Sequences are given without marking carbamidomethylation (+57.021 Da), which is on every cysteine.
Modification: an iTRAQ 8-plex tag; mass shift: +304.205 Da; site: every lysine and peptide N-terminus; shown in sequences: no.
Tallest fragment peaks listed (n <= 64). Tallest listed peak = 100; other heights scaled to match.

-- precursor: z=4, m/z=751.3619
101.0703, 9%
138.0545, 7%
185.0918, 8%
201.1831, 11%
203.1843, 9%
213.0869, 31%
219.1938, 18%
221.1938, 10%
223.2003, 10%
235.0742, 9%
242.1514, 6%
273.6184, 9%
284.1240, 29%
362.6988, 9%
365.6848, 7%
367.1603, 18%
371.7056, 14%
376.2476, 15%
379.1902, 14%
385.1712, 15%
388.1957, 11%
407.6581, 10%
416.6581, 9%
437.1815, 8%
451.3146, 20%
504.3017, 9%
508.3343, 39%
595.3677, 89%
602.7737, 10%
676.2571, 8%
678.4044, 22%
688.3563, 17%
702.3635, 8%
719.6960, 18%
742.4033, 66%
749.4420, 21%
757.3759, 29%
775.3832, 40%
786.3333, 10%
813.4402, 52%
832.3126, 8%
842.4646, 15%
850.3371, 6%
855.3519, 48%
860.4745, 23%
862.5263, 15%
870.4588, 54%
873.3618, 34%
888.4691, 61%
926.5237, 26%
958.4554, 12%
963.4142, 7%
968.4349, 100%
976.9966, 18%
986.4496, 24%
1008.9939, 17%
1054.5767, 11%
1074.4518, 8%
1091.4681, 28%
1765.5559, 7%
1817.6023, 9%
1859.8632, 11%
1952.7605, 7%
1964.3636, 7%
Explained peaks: 101.0703 = Imm-Q; 185.0918 = internal PD-CO; 213.0869 = internal PD; 235.0742 = internal M(ox)S; 242.1514 = internal LQ; 284.1240 = internal PDA; 362.6988 = y4-H2O^2; 371.7056 = y4^2; 376.2476 = b1; 385.1712 = internal PDAT; 451.3146 = y1; 504.3017 = b2; 508.3343 = y2; 595.3677 = y3; 678.4044 = y4-CH4SO; 688.3563 = b4-H3PO4; 742.4033 = y4; 749.4420 = y5-CH4SO; 775.3832 = b5-H3PO4; 786.3333 = b4; 813.4402 = y5; 855.3519 = b5-H2O; 862.5263 = y6-CH4SO; 873.3618 = b5; 888.4691 = b6-H3PO4; 926.5237 = y6; 958.4554 = a6; 968.4349 = b6-H2O; 976.9966 = y17-CH4SO^2; 986.4496 = b6; 1008.9939 = y17^2; 1054.5767 = y7
Possible peptides:
1. AQS(ph)DSIPDATSGM(ox)SSLQLAM(ox)SGK: confident, 98%
PTMs: phosphorylation on S3, oxidation on M13 and oxidation on M20 | Elemental formula: C106[13C]14H205N32[15N]2O48PS2 | Theoretical neutral mass: 3001.4235 Da | Intensity explained: 68% | Bonds covered: 12 of 22

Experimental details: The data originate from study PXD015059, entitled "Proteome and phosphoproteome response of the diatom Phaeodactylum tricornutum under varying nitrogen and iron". The specimen is from Phaeodactylum tricornutum. The sample: material: cells; fraction: fraction 2. Spectra were acquired on LTQ Orbitrap Velos.